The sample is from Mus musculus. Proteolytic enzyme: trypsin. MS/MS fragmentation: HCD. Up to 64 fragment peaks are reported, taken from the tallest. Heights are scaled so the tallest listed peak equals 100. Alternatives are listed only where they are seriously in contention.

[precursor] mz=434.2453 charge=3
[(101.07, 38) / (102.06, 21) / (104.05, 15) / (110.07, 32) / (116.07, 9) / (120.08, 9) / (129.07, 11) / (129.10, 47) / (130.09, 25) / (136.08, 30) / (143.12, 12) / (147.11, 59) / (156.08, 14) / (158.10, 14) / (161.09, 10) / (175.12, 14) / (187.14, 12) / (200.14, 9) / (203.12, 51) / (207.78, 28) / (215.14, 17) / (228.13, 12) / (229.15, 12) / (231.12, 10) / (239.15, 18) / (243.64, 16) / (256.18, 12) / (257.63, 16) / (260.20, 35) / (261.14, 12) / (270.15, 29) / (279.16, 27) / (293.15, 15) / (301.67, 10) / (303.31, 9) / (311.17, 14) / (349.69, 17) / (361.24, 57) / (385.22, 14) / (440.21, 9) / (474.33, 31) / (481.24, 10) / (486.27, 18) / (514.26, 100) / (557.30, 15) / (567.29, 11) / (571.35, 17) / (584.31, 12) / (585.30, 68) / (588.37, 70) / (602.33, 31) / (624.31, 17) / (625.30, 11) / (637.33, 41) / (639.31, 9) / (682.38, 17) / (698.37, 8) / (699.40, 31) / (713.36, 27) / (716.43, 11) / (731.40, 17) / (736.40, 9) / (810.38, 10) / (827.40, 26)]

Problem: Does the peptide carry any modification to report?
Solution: No modifications to list.

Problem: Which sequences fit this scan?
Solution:
1) VREEAQNLTLK 0.99

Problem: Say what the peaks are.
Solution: imm. Q = 101.07; imm. E = 102.06; b2-NH3^2+ = 120.08; y1-H2O = 129.10; y1-NH3 = 130.09; y1 = 147.11; int(LT-CO) = 187.14; int(NL-CO) = 200.14; int(LT) = 215.14; int(NL) = 228.13; y4-NH3^2+ = 229.15; b2-NH3 = 239.15; b2 = 256.18; b4^2+ = 257.63; y2 = 260.20; b5^2+ = 293.15; y3 = 361.24; b3 = 385.22; y4 = 474.33; a4 = 486.27; b4 = 514.26; a5 = 557.30; b5-H2O = 567.29; y5-NH3 = 571.35; b5 = 585.30; y5 = 588.37; y6-NH3 = 699.40; b6 = 713.36; y6 = 716.43; b7-NH3 = 810.38; b7 = 827.40

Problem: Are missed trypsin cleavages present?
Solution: 1 skipped, after R2.